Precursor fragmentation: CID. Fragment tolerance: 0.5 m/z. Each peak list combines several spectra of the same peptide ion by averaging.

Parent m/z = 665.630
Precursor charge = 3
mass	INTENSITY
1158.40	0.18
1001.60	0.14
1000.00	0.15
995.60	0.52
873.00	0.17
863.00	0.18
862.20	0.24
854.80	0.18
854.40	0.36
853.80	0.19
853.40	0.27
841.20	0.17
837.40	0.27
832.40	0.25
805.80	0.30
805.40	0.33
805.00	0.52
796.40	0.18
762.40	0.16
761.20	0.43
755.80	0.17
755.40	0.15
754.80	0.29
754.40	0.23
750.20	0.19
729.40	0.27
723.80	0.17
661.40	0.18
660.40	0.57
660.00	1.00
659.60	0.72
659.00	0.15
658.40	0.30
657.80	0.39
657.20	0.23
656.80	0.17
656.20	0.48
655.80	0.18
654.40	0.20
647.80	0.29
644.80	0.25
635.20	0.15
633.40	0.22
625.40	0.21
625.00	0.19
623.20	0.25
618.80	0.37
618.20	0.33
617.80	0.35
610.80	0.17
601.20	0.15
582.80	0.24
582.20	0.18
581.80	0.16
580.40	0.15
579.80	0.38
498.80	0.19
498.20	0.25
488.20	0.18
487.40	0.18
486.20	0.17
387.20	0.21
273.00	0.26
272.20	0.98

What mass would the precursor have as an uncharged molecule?
With 1.00728 as the proton mass, (m/z − 1.00728) × 3 = 1993.868 Da.

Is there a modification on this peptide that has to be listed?
No, nothing to report.

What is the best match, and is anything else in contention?
IEDQFQAYYSDFTDPR 0.99

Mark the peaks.
y2 272.20 | y3 387.20 | b4 486.20 | y4 488.20 | b8(2+) 498.20 | b9(2+) 579.80 | y9(2+) 582.20 | y10(2+) 617.80 | b10(2+) 623.20 | b5 633.40 | y5 635.20 | parent-H2O(3+) 660.00 | b12(2+) 754.40 | b13(2+) 805.00 | b7 832.40 | y7 837.40 | b14-H2O(2+) 853.40 | b8 995.60

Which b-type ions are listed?
b4, b5, b7, b8, b9, b10, b12 and b13.

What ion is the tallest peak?
m/z 660.00 is labelled parent-H2O(3+), which refers to the whole peptide after loss of water.

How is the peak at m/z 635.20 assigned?
The signal at m/z 635.20 is annotated y5: the last 5 residues (FTDPR), charge 1+.

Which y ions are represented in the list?
y2, y3, y4, y5, y7, y9 and y10.